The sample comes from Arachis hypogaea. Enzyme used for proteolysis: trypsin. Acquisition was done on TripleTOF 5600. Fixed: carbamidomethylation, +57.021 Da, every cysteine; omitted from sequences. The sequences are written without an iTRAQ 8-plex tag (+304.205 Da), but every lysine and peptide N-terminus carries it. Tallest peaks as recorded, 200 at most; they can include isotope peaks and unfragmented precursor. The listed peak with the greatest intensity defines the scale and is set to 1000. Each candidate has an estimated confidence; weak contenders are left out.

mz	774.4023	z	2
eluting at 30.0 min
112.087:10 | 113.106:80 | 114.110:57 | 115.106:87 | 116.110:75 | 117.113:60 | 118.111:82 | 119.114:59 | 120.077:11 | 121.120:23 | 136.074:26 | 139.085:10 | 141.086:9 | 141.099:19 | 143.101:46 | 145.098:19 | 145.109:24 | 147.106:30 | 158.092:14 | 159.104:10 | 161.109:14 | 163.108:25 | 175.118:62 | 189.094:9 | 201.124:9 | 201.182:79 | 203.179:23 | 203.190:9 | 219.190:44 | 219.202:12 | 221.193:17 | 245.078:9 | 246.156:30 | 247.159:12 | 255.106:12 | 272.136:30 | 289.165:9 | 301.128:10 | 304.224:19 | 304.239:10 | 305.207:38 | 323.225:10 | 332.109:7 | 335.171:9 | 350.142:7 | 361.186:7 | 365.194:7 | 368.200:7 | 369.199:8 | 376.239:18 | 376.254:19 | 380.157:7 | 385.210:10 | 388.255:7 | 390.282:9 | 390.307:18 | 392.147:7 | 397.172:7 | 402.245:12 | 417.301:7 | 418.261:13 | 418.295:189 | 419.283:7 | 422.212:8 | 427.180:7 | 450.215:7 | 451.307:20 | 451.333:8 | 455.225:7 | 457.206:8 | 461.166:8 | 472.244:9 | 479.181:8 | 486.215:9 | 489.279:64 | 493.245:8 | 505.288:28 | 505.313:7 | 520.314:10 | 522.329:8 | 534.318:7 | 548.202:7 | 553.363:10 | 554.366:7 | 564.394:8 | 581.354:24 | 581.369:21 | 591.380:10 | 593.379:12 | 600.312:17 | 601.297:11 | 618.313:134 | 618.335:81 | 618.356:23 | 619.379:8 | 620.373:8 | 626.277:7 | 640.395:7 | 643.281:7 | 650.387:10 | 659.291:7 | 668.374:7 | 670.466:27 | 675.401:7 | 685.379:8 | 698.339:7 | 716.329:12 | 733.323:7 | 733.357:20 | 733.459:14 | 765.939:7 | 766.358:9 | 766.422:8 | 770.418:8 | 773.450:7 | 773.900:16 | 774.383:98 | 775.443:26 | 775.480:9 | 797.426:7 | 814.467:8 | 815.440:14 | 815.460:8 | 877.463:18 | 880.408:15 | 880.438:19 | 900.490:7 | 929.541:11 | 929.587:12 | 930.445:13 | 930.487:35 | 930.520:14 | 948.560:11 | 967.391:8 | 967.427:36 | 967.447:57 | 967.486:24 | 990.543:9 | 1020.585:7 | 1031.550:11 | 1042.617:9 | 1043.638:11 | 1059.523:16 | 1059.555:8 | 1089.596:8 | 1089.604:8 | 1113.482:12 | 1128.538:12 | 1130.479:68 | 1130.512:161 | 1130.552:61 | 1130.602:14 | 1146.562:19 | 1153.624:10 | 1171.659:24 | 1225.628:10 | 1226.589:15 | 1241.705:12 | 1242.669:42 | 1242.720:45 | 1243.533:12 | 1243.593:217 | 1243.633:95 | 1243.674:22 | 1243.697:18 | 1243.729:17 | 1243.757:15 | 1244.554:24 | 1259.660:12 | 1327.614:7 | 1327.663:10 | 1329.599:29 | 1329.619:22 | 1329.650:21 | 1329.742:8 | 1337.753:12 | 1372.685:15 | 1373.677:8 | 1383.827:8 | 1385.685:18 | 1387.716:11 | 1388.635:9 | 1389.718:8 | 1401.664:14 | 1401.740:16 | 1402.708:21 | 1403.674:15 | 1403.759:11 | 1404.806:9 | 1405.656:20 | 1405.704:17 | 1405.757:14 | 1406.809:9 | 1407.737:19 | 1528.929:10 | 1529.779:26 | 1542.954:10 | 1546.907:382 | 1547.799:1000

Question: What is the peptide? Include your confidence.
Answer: {"LYSFDESLNR": "99%"}

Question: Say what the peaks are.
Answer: 175.118 [y1], 289.165 [y2], 402.245 [y3], 489.279 [y4], 618.313 [y5], 733.357 [y6], 880.408 [y7], 967.447 [y8], 1130.512 [y9], 418.295 [b1], 581.354 [b2], 815.460 [b4], 930.487 [b5], 1059.523 [b6], 1146.562 [b7], 1259.660 [b8], 158.092 [y1-NH3], 272.136 [y2-NH3], 472.244 [y4-NH3], 600.312 [y5-H2O], 601.297 [y5-NH3], 716.329 [y6-NH3], 1113.482 [y9-NH3], 650.387 [b3-H2O], 1128.538 [b7-H2O], 390.307 [a1], 553.363 [a2], 640.395 [a3], 1547.799 [precursor], 332.109 [internal-DES], 392.147 [internal-FDE], 112.087 [immonium R-NH3], 136.074 [immonium Y], 113.106 [reporter], 114.110 [reporter], 115.106 [reporter], 116.110 [reporter], 117.113 [reporter], 118.111 [reporter], 119.114 [reporter], 121.120 [reporter], 554.366 [a2 isotope]